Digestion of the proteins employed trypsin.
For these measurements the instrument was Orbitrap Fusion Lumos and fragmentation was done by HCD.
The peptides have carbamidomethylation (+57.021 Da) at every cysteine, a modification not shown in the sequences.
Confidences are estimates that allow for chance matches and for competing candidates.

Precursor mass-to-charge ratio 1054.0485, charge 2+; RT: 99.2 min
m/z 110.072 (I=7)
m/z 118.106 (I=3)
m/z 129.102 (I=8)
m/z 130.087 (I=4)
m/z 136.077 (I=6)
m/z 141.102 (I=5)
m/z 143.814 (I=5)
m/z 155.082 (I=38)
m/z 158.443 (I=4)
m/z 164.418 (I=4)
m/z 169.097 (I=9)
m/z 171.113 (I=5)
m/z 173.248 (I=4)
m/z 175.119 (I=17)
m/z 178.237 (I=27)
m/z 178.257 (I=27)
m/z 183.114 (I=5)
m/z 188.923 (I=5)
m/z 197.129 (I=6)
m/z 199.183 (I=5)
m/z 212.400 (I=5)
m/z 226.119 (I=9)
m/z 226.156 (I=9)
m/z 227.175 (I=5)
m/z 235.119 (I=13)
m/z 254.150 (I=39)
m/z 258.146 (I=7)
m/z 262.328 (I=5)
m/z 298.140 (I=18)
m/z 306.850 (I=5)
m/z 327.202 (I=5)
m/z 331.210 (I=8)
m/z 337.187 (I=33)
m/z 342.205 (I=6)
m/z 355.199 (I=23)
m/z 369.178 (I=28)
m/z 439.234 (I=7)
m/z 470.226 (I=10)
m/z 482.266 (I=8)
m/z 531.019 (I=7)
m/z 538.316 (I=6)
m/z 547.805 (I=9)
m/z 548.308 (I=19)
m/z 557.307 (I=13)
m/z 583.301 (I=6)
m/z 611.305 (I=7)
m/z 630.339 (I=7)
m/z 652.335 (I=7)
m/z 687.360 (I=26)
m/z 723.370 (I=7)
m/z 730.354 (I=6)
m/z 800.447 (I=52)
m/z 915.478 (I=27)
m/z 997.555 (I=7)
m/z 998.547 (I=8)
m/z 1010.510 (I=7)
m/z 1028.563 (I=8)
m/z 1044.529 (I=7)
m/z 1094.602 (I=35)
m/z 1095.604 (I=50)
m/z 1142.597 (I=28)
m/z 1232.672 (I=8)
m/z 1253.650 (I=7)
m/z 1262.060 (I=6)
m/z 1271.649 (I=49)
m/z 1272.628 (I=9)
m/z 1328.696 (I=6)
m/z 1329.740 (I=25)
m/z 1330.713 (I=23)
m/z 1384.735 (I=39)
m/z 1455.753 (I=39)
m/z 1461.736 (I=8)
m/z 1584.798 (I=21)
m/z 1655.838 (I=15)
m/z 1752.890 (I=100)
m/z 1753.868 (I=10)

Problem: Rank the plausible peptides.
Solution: PGVTPAEAIENIDIGGPAMVR - near certain

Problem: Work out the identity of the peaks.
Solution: 141.102 internal PA-CO, 155.082 b2, 169.097 internal PA, 171.113 internal IG, 175.119 y1, 226.119 internal GPA, 226.156 a3, 254.150 b3, 258.146 internal GVT, 298.140 internal PAE, 327.202 a4, 337.187 b4-H2O, 342.205 internal IDI, 355.199 b4, 369.178 internal PAEA, 611.305 internal PAEAIE, 630.339 y6, 652.335 b7, 687.360 y7, 723.370 b8, 800.447 y8, 915.478 y9, 1028.563 y10, 1142.597 y11, 1253.650 y12-H2O, 1271.649 y12, 1384.735 y13, 1455.753 y14, 1584.798 y15, 1655.838 y16, 1752.890 y17

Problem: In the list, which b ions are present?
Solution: b2, b3, b4, b7 and b8.

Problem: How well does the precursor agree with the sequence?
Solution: Error +2.1 ppm vs. calculated m/z 1054.0462.

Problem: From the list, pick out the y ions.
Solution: y1, y6, y7, y8, y9, y10, y11, y12, y13, y14, y15, y16 and y17.

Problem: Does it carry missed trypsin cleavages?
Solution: None were missed.